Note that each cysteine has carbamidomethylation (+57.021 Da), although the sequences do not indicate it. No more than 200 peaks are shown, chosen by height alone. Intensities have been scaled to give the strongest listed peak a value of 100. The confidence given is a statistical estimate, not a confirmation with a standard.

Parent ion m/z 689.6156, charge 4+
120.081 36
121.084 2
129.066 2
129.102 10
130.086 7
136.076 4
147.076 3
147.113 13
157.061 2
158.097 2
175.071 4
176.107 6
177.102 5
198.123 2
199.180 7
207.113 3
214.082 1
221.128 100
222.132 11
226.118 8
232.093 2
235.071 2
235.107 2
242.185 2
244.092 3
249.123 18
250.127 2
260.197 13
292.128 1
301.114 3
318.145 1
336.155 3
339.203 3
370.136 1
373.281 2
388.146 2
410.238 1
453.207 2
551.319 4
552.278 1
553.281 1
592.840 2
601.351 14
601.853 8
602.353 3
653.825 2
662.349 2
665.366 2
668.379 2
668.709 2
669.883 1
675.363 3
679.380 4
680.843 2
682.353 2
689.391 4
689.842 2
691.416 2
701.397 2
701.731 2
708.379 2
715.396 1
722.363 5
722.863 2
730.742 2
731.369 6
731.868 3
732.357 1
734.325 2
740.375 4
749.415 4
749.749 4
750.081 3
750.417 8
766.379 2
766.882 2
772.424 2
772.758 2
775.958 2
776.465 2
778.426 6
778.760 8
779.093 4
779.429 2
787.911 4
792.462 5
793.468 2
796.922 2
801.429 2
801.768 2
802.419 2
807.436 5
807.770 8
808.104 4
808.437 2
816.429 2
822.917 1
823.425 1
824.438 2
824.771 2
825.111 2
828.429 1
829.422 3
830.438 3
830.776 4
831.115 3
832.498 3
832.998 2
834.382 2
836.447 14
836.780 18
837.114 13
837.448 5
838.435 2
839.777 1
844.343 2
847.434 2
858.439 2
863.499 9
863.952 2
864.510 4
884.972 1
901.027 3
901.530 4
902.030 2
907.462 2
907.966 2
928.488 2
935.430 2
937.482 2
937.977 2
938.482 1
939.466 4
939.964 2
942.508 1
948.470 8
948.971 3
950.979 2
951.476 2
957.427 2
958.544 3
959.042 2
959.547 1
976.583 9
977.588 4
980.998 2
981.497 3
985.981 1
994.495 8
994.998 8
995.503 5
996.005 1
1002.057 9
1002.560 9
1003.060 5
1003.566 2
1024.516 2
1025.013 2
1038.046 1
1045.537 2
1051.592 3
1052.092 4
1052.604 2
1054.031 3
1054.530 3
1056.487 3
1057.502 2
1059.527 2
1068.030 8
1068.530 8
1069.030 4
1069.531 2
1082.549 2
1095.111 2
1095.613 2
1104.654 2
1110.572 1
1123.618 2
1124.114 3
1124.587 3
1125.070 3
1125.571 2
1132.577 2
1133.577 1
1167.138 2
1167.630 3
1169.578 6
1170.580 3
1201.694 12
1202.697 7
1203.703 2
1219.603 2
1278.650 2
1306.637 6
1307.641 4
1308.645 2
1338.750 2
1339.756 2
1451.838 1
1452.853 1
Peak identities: y1 (147.113); y2 (260.197); y3 (373.281); y6 (691.416); y7 (792.462); y8 (863.499); y9 (976.583); y11 (1201.694); y11^2 (601.351); y12 (1338.750); y12^2 (669.883); y13 (1451.838); y14^2 (775.958); y15^2 (832.498); y16^2 (901.027); y17^2 (958.544); y18^2 (1002.057); y18^3 (668.379); y19^2 (1051.592); y19^3 (701.397); y20^2 (1095.111); y21^2 (1123.618); y21^3 (749.415); y22^2 (1167.138); y22^3 (778.426); y23^3 (807.436); y24^3 (836.447); b2 (249.123); b3 (336.155); y1-H2O (129.102); y1-NH3 (130.086); y2-H2O (242.185); y11-NH3^2 (592.840); b3-H2O (318.145); b20-NH3^2 (1024.516); a2 (221.128); SS-CO internal (147.076); SS-H2O internal (157.061); SS internal (175.071); PQ-CO internal (198.123); FS-CO internal (207.113); SSG-H2O internal (214.082); PQ internal (226.118); SSG internal (232.093); FS internal (235.107); PQL internal (339.203); PQLA internal (410.238); SDHL internal (453.207); imm(F) (120.081); imm(F) 13C (121.084); a2 13C (222.132); b2 13C (250.127); y11^2 13C (601.853); y11^2 13C2 (602.353); y18^3 13C (668.709); y19^3 13C (701.731); y21^3 13C (749.749); y21^3 13C2 (750.081); y21^3 13C3 (750.417); y14^2 13C (776.465); y22^3 13C (778.760); y22^3 13C2 (779.093); y22^3 13C3 (779.429); y7 13C (793.468); y23^3 13C (807.770); y23^3 13C2 (808.104); y23^3 13C3 (808.437); y15^2 13C (832.998); y24^3 13C (836.780); y24^3 13C2 (837.114); y24^3 13C3 (837.448); y16^2 13C (901.530); y16^2 13C2 (902.030); y17^2 13C (959.042); y17^2 13C2 (959.547); y9 13C (977.588); y18^2 13C (1002.560); y18^2 13C2 (1003.060); y18^2 13C3 (1003.566); b20-NH3^2 13C (1025.013); y19^2 13C (1052.092); y20^2 13C (1095.613); y21^2 13C (1124.114); y22^2 13C (1167.630); y11 13C (1202.697); y11 13C2 (1203.703); y12 13C (1339.756); y13 13C (1452.853)
Putative IDs:
* TFSSSGSVSDHLVLHPQLATGNFIIK (0.99)
Mass error: -0.3 ppm | Intensity explained: 64% | Neutral mass: 2754.433 Da | Peptide ends: one end was not made by the enzyme | Stretches of unproven order: T1-F2, P16-Q17, G21-F23

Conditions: The proteins were cleaved with trypsin. Fragment spectra were generated by HCD and measured on Orbitrap Exploris 480.